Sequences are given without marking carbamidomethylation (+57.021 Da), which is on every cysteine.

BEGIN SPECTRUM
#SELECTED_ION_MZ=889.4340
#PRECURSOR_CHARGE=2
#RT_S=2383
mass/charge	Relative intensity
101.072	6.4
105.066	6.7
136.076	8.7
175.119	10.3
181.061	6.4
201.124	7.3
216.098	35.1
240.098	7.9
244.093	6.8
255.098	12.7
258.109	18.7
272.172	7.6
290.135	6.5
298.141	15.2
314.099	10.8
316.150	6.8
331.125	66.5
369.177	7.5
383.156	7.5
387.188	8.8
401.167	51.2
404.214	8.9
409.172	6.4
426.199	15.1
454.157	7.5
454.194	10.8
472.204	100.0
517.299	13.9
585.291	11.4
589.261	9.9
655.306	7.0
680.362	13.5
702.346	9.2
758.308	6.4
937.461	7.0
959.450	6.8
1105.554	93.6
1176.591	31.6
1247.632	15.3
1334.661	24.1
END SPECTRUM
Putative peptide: SQDLSAAPAEQYLQEK (prob. 99%)
Elemental formula: C76H120N20O29
Calculated monoisotopic mass: 1776.8530 Da
Share of listed intensity explained: 64%
Bonds covered: 10 of 15
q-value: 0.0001
Organism: Homo sapiens
Measured neutral mass: 1776.853 Da
Order not shown by the fragments: S1-Q2, P8-A9, E10-Q11, Q14-K16
Assignments: 404.214 y3 | 517.299 y4 | 680.362 y5 | 937.461 y7 | 1105.554 y9 | 1176.591 y10 | 1247.632 y11 | 1334.661 y12 | 216.098 b2 | 331.125 b3 | 387.188 y3-NH3 | 314.099 b3-NH3 | 426.199 b4-H2O | 655.306 b7-H2O | 201.124 internal LS | 240.098 internal EQ-H2O | 244.093 internal QD | 258.109 internal EQ | 298.141 internal PAE | 316.150 internal DLS | 369.177 internal APAE | 589.261 internal PAEQY | 702.346 internal PAEQYL | 101.072 imm Q | 136.076 imm Y

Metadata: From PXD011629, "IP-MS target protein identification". Conditions of this sample: material: SDS-PAGE gel band of immunoprecipitate; treatment: immunoprecipitation with monoclonal antibody; extract: antibody pull-down, in-gel digest. The proteins were cleaved with trypsin. Fragmentation was done with HCD.